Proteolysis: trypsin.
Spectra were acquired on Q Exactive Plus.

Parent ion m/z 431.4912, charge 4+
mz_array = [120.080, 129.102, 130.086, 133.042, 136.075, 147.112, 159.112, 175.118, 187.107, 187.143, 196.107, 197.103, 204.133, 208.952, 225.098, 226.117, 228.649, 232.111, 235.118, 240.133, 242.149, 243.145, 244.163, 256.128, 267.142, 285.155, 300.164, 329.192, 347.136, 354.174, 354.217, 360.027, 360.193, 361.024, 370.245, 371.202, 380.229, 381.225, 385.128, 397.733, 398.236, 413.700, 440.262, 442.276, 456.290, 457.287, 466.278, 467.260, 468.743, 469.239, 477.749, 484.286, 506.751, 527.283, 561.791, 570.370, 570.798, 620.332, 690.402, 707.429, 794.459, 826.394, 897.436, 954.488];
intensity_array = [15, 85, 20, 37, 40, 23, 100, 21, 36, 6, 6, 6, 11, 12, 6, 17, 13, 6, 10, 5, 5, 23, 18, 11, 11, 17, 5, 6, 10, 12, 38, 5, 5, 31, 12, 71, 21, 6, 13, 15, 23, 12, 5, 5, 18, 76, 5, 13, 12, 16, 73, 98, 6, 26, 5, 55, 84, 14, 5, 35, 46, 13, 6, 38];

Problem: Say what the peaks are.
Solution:
y1-H2O	129.10
y1-NH3	130.09
immonium C(cam)	133.04
y1	147.11
internal-VS-CO	159.11
internal-VS	187.11
internal-SH-CO	197.10
internal-SH	225.10
b2-NH3	226.12
internal-GAI	242.15
b2	243.15
y2	244.16
b3	300.16
internal-SVC[Carbamidomethyl]	347.14
b4-NH3	354.17
y6++	354.22
internal-KGAI	370.25
b4	371.20
internal-C[Carbamidomethyl]SH	385.13
y7++	397.73
y4-NH3	440.26
a5	456.29
y4	457.29
b5-H2O	466.28
b5-NH3	467.26
y8-H2O++	468.74
y8-NH3++	469.24
y8++	477.75
b5	484.29
y9++	527.28
y10-H2O++	561.79
y5	570.37
y10++	570.80
y11++	620.33
y6-NH3	690.40
y6	707.43
y7	794.46
y8	954.49

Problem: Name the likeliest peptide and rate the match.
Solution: NKGAIVSVC[Carbamidomethyl]SHLGRPK (99%)

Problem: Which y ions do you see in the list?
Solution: y1, y2, y4, y5, y6, y7, y8, y9, y10 and y11.

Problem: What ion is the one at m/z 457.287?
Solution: The peak at m/z 457.287 belongs to y4, i.e. the last 4 residues (GRPK), charge 1+.

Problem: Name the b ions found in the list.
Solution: b2, b3, b4 and b5.